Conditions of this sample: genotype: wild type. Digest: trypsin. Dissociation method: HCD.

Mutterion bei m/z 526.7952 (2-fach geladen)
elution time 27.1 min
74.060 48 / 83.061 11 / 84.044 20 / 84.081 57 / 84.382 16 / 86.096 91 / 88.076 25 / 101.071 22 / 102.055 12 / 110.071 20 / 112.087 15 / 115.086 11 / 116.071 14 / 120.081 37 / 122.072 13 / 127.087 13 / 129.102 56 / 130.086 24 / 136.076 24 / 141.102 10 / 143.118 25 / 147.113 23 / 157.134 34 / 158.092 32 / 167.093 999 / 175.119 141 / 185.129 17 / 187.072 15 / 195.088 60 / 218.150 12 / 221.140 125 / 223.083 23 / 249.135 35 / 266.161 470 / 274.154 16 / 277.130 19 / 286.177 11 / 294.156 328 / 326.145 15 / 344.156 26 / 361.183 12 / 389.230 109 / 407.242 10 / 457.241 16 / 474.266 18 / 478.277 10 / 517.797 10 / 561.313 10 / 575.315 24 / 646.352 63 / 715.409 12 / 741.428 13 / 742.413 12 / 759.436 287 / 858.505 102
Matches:
* (cam)-HVLATLGER, 55%
* H(cam)VLATLGER, 30%
Precursor neutral mass: 1051.576 Da
Peak annotations (first sequence):
- 74.060: imm(T)
- 84.044: imm(E-H2O)
- 86.096: imm(L/I)
- 102.055: imm(E)
- 110.071: imm(H)
- 112.087: imm(R-NH3)
- 157.134: int(LA-CO)
- 158.092: y1-NH3
- 167.093: a1
- 175.119: y1
- 185.129: int(LA)
- 187.072: int(GE)
- 195.088: b1
- 266.161: a2
- 286.177: int(LAT)
- 294.156: b2
- 344.156: y3-NH3
- 361.183: y3
- 389.230: b3-H2O
- 407.242: b3
- 457.241: y4-NH3
- 474.266: y4
- 478.277: b4
- 561.313: b5-H2O
- 575.315: y5
- 646.352: y6
- 741.428: y7-H2O
- 742.413: y7-NH3
- 759.436: y7
- 858.505: y8